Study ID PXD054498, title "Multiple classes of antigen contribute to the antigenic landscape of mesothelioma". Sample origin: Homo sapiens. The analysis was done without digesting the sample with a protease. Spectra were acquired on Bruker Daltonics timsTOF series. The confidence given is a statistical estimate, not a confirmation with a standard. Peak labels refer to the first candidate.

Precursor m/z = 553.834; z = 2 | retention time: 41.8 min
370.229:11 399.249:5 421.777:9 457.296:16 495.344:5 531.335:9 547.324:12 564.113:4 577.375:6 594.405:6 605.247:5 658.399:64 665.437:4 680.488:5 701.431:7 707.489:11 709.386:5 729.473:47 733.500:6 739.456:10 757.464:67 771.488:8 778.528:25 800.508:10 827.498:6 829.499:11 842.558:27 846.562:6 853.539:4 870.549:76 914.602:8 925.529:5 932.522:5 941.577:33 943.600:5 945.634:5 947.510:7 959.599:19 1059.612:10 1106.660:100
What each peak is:
* 577.375 = y5
* 846.562 = y7 +RL
* 943.600 = y8 +P
* 658.399 = b5
* 757.464 = b6 +V
* 870.549 = b7 +L
* 941.577 = b8 +A
* 739.456 = b6-H2O
* 370.229 = b6-H2O²⁺
* 729.473 = a6
* 842.558 = a7
* 1106.660 = p
* 495.344 = int PRLK
* 594.405 = int PRLKV
* 707.489 = int PRLKVL
Match: YPRLKVLAF - very strong
Modified residues: none; Calculated monoisotopic mass: 1105.6648 Da; Explained intensity: 69%; Cleavages seen: 7 of 8; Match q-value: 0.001; Protein match: Transmembrane protein 214 (TMEM214, Q6NUQ4); Location: 346-354; Precursor neutral mass: 1105.653 Da